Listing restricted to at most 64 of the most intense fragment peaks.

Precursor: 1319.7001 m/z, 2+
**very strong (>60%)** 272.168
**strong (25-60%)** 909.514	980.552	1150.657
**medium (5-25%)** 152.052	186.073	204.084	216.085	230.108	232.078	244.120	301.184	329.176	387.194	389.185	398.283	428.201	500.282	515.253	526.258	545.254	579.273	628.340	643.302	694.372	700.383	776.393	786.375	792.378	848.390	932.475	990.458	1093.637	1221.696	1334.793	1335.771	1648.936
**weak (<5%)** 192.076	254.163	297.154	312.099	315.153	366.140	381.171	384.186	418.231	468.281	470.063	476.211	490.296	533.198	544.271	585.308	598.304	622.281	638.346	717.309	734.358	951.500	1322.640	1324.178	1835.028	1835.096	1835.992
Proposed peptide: SAAVQSM(ox)LN(deam)ASQVIAGLAPIAQLDPR
Confidence: likely
Lower-ranked matches: SAAVQSM(ox)LNASQVIAGLAPIAQLDPR isolated at M+1 - unlikely
Protein: Head-tail connector protein (gp30, A9J7B4) | Residues: 422-447 | Species: Pseudomonas phage
Peak assignments (best match):
| m/z | ion |
|---|---|
| 254.163 | y2-H2O |
| 272.168 | y2 |
| 329.176 | b4 |
| 387.194 | y3 |
| 500.282 | y4 |
| 526.258 | b6-H2O |
| 544.271 | b6 |
| 628.340 | y5 |
| 638.346 | int(PIAQLD) |
| 786.375 | b8-H2O |
| 909.514 | y8 |
| 980.552 | y9 |
| 990.458 | b10 |
| 1093.637 | y10 |
| 1150.657 | y11 |
| 1221.696 | y12 |
| 1334.793 | y13 |
| 1648.936 | y16 |

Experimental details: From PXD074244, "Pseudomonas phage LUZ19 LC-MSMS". Sample origin: Pseudomonas phage LUZ19. Proteomic characterisation of purified virions of the lytic Pseudomonas aeruginosa phage LUZ19, done alongside cryo-electron microscopy of the virion structure and cryo-electron tomography of its attachment to host cells. A single sample was analysed to identify the virion proteins. The proteins underwent trypsin digestion. Mass spectrometer used: impact II.